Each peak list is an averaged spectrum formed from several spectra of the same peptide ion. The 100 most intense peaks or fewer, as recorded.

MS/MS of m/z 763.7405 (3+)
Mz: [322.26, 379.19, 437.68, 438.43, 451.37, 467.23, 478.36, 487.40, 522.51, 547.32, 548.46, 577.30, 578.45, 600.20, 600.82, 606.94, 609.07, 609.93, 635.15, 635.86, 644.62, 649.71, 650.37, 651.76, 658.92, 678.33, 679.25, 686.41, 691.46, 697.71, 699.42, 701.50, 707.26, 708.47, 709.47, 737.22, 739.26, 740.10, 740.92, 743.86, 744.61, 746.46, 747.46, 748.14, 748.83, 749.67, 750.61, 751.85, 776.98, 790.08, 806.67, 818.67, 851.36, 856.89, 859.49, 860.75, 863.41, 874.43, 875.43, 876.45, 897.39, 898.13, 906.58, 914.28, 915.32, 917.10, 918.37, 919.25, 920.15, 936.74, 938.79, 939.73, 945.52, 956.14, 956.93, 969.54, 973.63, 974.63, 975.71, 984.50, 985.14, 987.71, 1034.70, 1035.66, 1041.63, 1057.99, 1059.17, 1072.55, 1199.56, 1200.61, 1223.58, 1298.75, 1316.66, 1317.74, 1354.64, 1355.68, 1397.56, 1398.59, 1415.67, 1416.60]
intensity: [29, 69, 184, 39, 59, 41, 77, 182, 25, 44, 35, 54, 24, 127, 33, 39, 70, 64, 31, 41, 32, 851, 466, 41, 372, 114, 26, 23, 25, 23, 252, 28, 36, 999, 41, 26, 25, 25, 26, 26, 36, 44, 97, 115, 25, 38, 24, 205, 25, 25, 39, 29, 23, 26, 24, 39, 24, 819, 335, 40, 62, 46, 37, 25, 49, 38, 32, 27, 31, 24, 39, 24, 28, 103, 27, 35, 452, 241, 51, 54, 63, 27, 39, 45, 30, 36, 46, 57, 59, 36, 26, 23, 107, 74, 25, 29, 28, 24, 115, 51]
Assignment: (+304.21)-SFFEEDGTVVPVTVVGFR, near certain
Modified residues: an iTRAQ 8-plex tag on the N-terminus | Chemical formula: C99[13C]7H161N24[15N]O31 | Matched intensity: 63% | Source protein: Large ribosomal subunit protein uL3c (RPL3A, Q9SKX4) | Taxon: Arabidopsis thaliana | Order taken from the database: S1-F3, E4-T8, P11-V12, F17-R18
Annotation: b10++ (708.47), b9-H2O++ (649.71), y8 (874.43), y9 (973.63), b9++ (658.92), y8 M+1 (875.43), b10-H2O++ (699.42), y9 M+1 (974.63), y8++ (437.68), y9++ (487.40), b11-H2O++ (748.14), b10 (1415.67), y6 (678.33), b9 (1316.66), b15++ (956.14), b9 M+1 (1317.74), y3 (379.19), b8-H2O (1199.56), y10 (1072.55), y5 (577.30), b10 M+1 (1416.60), b8-H2O M+1 (1200.61), y2 (322.26), y6 M+1 (679.25), y5 M+1 (578.45), b3 (686.41)

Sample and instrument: Source species: Arabidopsis thaliana. The fragmentation method was CID. MS2 resolution: low (0.5 m/z tolerance).